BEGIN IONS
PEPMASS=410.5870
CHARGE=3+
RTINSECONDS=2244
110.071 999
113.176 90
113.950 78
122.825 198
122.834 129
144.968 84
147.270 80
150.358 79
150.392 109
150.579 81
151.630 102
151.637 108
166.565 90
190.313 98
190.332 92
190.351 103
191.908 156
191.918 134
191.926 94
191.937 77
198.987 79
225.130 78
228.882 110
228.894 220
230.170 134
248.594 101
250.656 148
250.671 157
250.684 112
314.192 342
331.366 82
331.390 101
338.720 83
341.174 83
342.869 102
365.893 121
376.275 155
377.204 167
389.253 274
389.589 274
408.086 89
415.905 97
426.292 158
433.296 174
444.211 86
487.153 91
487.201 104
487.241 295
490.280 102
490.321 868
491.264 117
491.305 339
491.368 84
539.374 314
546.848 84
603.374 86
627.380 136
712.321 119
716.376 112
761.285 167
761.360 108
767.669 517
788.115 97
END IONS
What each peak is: y1 at 376.28, y2 at 433.30, y3 at 490.32, y4 at 627.38, y4(2+) at 314.19, b1 at 377.20, b3 at 603.37, b2-CH4SO at 426.29, b3-CH4SO at 539.37, parent-CH4SO(3+) at 389.25, immonium H at 110.07, cleaved tag at 230.17, parent-CH4SO(3+) 13C at 389.59
Shortlist:
- (tmt)-M(ox)LIHGGK(tmt)	99%
Formula: C49[13C]8H98N12[15N]2O13S; Theoretical neutral mass: 1228.7368 Da; Precursor mass error: +2.0 ppm; Explained intensity: 40%; Cleavages seen: 5 of 6; Source protein: UDP-N-acetylglucosamine 1-carboxyvinyltransferase (murA, A0AB74I9L7); Position in protein: 4-10; Taxon: Lacticaseibacillus rhamnosus; Observed mass: 1228.739 Da; Stretches of unproven order: none

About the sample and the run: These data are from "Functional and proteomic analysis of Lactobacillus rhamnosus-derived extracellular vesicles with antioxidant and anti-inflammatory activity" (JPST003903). Taxon: Lacticaseibacillus rhamnosus. The study compares the proteomes of naturally secreted extracellular vesicles (EVs) and artificially generated cell-derived vesicles (CDVs) from a water kefir isolate of Lactobacillus rhamnosus. The vesicle types were also compared in antioxidant and anti-inflammatory cell assays. Six samples were TMT 6-plex labelled and pooled into one LC-MS/MS run. Experimental condition: strain: BS-Pro-8 (KCTC 15876BP); material: bacterial vesicles (extracellular vesicles and cell-derived vesicles, pooled); method: TMT 6-plex, nano-LC C18, Orbitrap Exploris 480; tmt channels: extracellular vesicles and cell-derived vesicles. Peptides were generated by digestion with trypsin. Ion dissociation was performed by HCD.